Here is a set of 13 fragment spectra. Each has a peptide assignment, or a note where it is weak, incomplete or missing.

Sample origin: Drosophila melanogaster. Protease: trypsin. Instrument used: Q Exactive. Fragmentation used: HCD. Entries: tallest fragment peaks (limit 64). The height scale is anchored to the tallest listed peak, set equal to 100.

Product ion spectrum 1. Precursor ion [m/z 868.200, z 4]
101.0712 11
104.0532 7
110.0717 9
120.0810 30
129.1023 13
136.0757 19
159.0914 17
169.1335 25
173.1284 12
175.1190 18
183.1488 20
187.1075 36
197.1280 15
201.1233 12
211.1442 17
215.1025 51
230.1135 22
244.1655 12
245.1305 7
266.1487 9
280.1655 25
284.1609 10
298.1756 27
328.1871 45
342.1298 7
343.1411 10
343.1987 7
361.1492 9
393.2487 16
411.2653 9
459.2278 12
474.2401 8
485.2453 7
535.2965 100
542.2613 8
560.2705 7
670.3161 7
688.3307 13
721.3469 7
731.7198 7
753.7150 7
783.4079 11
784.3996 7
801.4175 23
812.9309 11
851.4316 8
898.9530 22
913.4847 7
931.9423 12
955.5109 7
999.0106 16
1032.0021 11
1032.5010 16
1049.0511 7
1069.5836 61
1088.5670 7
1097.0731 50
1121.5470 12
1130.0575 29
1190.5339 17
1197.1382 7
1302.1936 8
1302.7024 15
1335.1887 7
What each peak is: no assignments
Putative peptide: not identified
Observed mass: 3468.771 Da

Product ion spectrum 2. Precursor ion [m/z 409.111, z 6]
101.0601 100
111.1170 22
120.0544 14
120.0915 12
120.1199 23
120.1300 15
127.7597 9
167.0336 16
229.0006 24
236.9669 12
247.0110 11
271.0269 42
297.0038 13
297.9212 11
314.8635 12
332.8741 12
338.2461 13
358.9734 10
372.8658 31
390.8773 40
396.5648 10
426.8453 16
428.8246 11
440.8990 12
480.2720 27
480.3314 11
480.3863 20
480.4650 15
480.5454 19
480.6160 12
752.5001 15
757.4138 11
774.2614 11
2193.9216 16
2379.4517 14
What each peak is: no assignments
Putative peptide: unidentified
Observed mass: 2448.622 Da

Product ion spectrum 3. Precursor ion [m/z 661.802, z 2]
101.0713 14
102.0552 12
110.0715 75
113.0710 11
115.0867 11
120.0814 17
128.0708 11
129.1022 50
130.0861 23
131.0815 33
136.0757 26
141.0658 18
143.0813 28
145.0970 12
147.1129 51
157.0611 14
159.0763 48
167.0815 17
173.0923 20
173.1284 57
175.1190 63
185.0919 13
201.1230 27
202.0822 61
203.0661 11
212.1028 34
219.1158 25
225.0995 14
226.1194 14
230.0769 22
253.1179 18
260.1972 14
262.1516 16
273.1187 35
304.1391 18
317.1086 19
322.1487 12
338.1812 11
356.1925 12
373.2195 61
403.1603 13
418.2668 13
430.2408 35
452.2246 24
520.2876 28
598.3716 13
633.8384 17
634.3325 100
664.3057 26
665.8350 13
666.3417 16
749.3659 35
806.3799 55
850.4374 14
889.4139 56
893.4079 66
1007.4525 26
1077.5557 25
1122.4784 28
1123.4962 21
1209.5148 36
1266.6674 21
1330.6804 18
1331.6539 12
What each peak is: no assignments
Putative peptide: no peptide assigned
Observed mass: 1321.589 Da

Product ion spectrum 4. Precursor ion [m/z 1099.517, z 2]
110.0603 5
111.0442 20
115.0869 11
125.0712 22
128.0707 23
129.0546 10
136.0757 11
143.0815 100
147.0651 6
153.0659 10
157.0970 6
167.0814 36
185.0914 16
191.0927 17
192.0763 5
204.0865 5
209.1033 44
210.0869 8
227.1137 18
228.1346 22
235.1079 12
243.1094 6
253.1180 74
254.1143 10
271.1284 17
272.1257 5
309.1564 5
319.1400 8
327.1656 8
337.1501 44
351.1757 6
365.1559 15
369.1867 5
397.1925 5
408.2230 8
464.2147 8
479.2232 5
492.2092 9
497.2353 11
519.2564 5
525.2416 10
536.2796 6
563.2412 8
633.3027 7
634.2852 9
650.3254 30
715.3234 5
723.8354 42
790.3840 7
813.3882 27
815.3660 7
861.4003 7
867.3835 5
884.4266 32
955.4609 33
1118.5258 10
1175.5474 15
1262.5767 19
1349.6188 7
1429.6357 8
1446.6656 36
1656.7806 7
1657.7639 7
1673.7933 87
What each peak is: no assignments
Putative peptide: unknown
Observed mass: 2197.019 Da

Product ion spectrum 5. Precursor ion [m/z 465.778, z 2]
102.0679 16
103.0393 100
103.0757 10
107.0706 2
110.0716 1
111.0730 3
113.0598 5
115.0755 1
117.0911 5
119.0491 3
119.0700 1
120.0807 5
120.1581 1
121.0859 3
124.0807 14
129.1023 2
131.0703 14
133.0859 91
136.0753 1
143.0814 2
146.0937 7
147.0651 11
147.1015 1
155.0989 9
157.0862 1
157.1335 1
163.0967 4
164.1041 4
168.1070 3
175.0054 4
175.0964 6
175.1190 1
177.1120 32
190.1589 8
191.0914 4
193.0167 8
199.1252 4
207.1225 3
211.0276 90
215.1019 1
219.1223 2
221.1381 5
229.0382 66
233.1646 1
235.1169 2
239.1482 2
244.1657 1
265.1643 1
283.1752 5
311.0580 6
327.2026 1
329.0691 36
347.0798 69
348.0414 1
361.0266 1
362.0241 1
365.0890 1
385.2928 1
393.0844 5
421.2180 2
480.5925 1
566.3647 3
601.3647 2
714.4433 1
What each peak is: no assignments
Putative peptide: unknown
Observed mass: 929.541 Da

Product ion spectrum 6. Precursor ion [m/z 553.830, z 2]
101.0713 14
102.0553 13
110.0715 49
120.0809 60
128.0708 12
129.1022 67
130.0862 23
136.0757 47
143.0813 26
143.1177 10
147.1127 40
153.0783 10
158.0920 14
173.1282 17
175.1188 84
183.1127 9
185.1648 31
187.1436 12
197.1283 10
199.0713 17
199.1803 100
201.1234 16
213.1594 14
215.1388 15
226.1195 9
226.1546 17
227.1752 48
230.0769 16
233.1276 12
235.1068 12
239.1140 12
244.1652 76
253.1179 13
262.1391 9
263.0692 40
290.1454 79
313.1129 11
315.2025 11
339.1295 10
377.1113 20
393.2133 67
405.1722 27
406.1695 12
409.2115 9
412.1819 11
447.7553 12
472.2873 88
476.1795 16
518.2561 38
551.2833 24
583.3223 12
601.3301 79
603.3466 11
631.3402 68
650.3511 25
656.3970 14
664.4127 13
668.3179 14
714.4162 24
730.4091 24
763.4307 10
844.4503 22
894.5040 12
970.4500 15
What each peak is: 147.1127 (y1); 244.1652 (y2); 315.2025 (y3); 656.3970 (y6); 894.5040 (y8); 447.7553 (y8++); 213.1594 (b2); 129.1022 (y1-H2O); 130.0862 (y1-NH3); 226.1546 (y2-H2O); 185.1648 (a2); 110.0715 (immonium H)
Putative peptide: IVTHLLDAPK [0.75]; else something else [0.25]
Observed mass: 1105.645 Da

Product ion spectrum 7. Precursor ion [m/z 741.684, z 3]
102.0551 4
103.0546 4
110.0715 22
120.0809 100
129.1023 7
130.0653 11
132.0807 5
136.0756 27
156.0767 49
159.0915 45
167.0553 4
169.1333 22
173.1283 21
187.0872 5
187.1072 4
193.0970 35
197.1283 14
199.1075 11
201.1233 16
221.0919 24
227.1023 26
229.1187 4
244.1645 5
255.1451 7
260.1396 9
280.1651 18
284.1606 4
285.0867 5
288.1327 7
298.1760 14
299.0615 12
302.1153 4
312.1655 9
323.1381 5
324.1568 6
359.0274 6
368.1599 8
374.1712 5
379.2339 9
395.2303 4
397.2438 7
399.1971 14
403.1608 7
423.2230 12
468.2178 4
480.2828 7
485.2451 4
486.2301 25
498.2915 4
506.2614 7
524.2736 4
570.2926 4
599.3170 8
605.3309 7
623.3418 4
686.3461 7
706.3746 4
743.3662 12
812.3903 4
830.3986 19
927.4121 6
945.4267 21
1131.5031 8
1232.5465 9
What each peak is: no assignments
Putative peptide: not identified
Observed mass: 2222.030 Da

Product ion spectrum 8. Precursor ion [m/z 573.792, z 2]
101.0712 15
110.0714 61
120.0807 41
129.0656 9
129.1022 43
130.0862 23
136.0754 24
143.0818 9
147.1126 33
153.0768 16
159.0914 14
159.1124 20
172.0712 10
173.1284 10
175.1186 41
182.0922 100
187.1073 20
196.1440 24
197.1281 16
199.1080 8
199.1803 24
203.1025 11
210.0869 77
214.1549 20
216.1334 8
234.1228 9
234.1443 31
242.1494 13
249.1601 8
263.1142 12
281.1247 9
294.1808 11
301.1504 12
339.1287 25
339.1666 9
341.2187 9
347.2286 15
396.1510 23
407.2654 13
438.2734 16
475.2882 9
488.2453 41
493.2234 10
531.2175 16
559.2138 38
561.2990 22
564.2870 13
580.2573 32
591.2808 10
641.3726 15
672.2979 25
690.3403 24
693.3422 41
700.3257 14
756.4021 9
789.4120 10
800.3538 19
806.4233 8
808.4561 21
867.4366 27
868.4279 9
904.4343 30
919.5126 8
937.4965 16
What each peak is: no assignments
Putative peptide: not identified
Observed mass: 1145.569 Da

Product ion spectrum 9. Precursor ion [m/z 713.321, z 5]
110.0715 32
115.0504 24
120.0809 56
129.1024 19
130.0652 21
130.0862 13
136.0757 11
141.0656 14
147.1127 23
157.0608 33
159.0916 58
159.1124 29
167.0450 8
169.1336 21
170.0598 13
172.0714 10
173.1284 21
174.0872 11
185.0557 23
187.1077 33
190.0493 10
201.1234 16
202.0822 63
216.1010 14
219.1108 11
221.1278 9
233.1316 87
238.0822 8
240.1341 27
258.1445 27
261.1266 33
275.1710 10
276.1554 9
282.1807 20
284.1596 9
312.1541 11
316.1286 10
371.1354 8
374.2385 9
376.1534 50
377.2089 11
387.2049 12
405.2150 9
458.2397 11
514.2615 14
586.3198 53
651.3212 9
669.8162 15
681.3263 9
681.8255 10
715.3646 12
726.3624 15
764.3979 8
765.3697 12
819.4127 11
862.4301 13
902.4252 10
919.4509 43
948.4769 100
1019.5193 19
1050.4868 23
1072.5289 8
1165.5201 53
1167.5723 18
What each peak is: no assignments
Putative peptide: no reliable match
Observed mass: 3561.569 Da

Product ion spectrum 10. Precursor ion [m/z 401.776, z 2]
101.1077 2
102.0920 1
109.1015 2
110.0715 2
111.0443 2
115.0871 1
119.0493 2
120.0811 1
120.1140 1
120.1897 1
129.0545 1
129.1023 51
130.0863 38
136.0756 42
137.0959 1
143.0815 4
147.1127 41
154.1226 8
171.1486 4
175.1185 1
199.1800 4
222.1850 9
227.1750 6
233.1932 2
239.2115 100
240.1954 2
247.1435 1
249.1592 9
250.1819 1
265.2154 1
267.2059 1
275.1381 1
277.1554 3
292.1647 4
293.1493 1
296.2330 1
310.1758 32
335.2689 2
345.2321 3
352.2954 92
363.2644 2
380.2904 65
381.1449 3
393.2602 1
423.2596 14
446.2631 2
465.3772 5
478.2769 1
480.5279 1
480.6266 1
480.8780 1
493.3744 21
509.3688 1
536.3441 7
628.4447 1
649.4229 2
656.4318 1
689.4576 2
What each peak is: no assignments
Putative peptide: unassigned
Observed mass: 801.537 Da

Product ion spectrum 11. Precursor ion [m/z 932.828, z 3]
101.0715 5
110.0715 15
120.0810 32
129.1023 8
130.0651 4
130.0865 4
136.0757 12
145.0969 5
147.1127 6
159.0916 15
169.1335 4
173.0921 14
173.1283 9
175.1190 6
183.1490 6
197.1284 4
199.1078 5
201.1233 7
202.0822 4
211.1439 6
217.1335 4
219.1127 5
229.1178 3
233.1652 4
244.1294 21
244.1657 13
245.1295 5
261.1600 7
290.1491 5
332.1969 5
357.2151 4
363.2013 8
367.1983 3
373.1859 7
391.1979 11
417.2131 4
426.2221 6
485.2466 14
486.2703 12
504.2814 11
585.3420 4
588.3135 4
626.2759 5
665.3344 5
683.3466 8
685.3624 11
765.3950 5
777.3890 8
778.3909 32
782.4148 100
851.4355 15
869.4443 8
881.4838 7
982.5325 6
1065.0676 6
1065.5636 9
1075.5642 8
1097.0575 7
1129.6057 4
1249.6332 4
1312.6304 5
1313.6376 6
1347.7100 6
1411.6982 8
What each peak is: no assignments
Putative peptide: unidentified
Observed mass: 2795.462 Da

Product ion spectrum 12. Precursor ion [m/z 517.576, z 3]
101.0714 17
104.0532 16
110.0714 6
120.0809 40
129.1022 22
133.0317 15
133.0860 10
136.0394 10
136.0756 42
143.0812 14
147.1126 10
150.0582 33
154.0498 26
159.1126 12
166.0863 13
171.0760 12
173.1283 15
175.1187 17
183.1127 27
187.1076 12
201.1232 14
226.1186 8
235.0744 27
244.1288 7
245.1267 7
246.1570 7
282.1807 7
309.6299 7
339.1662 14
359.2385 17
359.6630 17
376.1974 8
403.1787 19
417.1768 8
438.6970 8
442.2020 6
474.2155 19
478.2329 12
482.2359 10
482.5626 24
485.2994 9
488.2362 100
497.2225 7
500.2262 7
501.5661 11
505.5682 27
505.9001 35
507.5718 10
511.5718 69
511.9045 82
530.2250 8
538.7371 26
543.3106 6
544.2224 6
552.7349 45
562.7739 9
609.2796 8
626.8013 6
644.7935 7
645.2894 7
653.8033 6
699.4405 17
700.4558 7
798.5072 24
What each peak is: no assignments
Putative peptide: not identified
Observed mass: 1549.706 Da

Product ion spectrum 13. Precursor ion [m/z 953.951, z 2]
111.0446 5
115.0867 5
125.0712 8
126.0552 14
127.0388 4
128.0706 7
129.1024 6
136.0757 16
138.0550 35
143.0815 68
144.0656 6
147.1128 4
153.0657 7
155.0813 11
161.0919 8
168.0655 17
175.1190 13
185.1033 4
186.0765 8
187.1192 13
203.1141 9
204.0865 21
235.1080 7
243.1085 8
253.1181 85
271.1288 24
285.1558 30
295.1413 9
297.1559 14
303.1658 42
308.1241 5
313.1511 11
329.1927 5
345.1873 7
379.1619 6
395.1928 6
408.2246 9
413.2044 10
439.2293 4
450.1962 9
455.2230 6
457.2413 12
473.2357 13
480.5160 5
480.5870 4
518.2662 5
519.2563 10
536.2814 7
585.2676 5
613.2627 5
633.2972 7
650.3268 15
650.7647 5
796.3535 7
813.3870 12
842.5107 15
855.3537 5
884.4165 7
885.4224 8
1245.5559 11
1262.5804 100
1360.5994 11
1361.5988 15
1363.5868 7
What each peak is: no assignments
Putative peptide: no confident match
Observed mass: 1905.887 Da